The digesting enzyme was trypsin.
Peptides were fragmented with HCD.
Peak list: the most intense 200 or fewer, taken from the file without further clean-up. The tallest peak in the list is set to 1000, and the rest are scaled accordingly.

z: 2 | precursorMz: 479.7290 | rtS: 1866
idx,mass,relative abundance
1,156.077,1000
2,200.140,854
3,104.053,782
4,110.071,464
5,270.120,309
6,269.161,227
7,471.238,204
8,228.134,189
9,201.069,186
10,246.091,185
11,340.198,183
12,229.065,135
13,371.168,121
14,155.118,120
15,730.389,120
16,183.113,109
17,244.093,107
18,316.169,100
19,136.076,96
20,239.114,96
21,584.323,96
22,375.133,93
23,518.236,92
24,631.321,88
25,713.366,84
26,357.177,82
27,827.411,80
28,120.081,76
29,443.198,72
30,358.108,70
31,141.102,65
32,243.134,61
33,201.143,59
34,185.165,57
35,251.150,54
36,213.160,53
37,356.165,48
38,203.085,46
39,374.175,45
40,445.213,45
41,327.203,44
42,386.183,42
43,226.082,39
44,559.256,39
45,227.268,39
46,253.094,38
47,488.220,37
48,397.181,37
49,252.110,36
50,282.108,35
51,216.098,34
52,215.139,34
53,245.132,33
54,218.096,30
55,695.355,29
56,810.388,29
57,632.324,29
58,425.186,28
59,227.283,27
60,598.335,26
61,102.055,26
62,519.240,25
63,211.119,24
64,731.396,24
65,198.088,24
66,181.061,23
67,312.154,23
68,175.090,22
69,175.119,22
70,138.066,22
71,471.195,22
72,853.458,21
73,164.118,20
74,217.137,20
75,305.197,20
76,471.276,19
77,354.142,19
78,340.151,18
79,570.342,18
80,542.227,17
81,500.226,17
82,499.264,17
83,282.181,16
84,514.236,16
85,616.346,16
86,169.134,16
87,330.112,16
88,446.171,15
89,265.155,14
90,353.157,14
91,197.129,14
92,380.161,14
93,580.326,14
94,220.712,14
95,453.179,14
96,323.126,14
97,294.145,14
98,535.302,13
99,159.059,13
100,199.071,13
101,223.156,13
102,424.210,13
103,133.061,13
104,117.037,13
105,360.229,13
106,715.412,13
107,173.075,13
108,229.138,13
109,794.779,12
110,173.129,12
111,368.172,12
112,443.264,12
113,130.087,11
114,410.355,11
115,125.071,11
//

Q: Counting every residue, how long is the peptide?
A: 8 residues in total.

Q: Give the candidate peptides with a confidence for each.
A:
1. MNELMALH - 99%

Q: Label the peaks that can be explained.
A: immonium E at 102.055, immonium M at 104.053, immonium H at 110.071, y1-H2O at 138.066, y1 at 156.077, internal-MA-CO at 175.090, internal-MA at 203.085, internal-EL-CO at 215.139, internal-NE-CO at 216.098, internal-LM-CO at 217.137, a2 at 218.096, internal-NE-H2O at 226.082, b2-NH3 at 229.065, internal-EL at 243.134, internal-NE at 244.093, internal-LM at 245.132, b2 at 246.091, y2-H2O at 251.150, y2 at 269.161, internal-LMA at 316.169, y3 at 340.198, internal-ELM-H2O at 356.165, internal-NEL at 357.177, b3-NH3 at 358.108, internal-ELM at 374.175, b3 at 375.133, internal-ELMA at 445.213, b4-NH3 at 471.195, y4 at 471.238, b4 at 488.220, y5 at 584.323, y6-H2O at 695.355, y6 at 713.366, y7-NH3 at 810.388, y7 at 827.411

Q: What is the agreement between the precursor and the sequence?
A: From the calculated m/z, 479.7279, an error of +2.3 ppm follows.

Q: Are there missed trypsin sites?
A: Missed cleavages: none.

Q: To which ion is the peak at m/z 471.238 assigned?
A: m/z 471.238 corresponds to y4, i.e. the last 4 residues (MALH), charge 1+.